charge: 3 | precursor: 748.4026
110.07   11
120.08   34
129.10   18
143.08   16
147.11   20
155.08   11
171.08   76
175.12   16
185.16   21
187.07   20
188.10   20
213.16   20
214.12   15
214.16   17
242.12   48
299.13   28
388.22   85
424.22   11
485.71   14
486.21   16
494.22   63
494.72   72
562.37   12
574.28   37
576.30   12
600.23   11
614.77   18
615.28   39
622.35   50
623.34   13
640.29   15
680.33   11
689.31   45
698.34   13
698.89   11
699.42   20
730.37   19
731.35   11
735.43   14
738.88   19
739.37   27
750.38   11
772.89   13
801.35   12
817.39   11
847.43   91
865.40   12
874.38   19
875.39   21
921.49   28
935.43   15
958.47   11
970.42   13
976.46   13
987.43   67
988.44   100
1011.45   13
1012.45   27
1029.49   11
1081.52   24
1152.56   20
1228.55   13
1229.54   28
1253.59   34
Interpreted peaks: imm. H 110.07, imm. F 120.08, y1-18 129.10, y1 147.11, a2 185.16, b2 213.16, y8^2+ 424.22, b5 562.37, y13-17^2+ 680.33, b13^2+ 698.89, b6 699.42, y7 750.38, y15^2+ 772.89, y8 847.43, y9-18 958.47, y9 976.46
Putative peptide: IVVHLHPAASNKEPGPFQSSK (90%)
Modifications: none
Chemical formula: C101H159N29O29
Calculated mass: 2242.1859 Da
Matched intensity: 20%
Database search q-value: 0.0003
Protein match: Vacuolar protein-sorting-associated protein 36 (VPS36, A5PK00)
Measured neutral mass: 2242.186 Da
Order taken from the database: I1-V2, V3-L5, P7-K12, G15-S20

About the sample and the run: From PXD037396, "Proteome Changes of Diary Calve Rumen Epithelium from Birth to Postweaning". The origin of the sample is Bos taurus. Experimental condition: strain: Holstein; material: rumen epithelium. Proteins were subjected to digestion with trypsin. Fragmentation was carried out by HCD, with Q Exactive HF as the instrument.